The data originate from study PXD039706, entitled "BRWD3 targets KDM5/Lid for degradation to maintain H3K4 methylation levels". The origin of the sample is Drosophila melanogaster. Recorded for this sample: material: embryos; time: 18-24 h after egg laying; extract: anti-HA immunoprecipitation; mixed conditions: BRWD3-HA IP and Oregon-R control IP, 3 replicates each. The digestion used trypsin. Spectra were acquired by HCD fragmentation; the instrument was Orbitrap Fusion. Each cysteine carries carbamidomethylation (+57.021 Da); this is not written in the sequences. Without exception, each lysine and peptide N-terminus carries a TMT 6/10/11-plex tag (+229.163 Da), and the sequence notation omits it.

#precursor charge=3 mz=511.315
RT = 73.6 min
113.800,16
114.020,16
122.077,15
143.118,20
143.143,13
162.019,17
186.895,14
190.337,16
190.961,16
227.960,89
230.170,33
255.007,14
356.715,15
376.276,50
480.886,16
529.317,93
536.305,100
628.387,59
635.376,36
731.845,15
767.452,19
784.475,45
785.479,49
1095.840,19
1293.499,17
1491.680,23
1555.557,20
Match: IGEVVGIVCK - 0.99
Chemical formula: C63[13C]8H124N14[15N]2O18S; Calculated mass: 1530.9209 Da; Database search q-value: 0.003; From protein: Unconventional myosin ID (Myo31DF, Q23978); Taxon: Drosophila melanogaster; Measured neutral mass: 1530.923 Da; Stretches of unproven order: I1-E3, V5-G6
Labelled peaks: {"y2": 536.305, "b3": 529.317, "b4": 628.387, "y1": 376.276, "b6": 784.475, "y3": 635.376, "cleaved tag": 230.170}